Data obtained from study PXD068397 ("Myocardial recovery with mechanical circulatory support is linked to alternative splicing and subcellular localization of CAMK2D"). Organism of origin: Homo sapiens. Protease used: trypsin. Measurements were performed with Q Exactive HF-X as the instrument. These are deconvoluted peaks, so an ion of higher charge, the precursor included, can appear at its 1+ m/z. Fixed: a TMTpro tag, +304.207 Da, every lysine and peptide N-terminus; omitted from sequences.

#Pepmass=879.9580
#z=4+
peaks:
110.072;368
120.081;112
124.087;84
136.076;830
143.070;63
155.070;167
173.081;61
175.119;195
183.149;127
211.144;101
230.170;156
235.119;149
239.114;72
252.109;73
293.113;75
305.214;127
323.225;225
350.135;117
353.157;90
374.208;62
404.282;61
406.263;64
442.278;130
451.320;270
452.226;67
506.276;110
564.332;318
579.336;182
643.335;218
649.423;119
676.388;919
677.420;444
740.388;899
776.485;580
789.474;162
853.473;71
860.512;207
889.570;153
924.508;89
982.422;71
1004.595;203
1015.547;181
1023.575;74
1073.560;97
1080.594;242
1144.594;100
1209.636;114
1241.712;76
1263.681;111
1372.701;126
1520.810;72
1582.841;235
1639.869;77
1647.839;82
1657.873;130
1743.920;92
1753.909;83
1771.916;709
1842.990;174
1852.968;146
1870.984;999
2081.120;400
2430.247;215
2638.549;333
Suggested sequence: TTGIVLDSGDGVTHNVPIYEGYALPHAIM[Oxidation]R, 99%
Modifications: oxidation on M29; Formula: C150[13C]7H247N39[15N]2O48S
Peak annotations: y1 = 175.119, y4 = 506.276, y5 = 643.335, y6 = 740.388, y7 = 853.473, y8 = 924.508, y10 = 1144.594, b1 = 406.263, b3 = 564.332, b4 = 677.420, b5 = 776.485, b6 = 889.570, b7 = 1004.595, b10 = 1263.681, b13 = 1520.810, b14 = 1657.873, b15 = 1771.916, b16 = 1870.984, b18 = 2081.120, b21 = 2430.247, y4-64 = 442.278, y5-64 = 579.336, y6-64 = 676.388, y7-64 = 789.474, y8-64 = 860.512, y9-64 = 1023.575, y10-64 = 1080.594, y11-64 = 1209.636, y12-64 = 1372.701, y14-64 = 1582.841, b14-18 = 1639.869, b15-18 = 1753.909, b16-18 = 1852.968, a4 = 649.423, a15 = 1743.920, a16 = 1842.990, internal PI-28 = 183.149, internal PI = 211.144, internal PH = 235.119, internal TH = 239.114, internal HN = 252.109, internal YE = 293.113, internal YEG = 350.135, internal THN = 353.157, internal PIY = 374.208, internal VTHN = 452.226, imm. H = 110.072, imm. Y = 136.076, tag ion = 305.214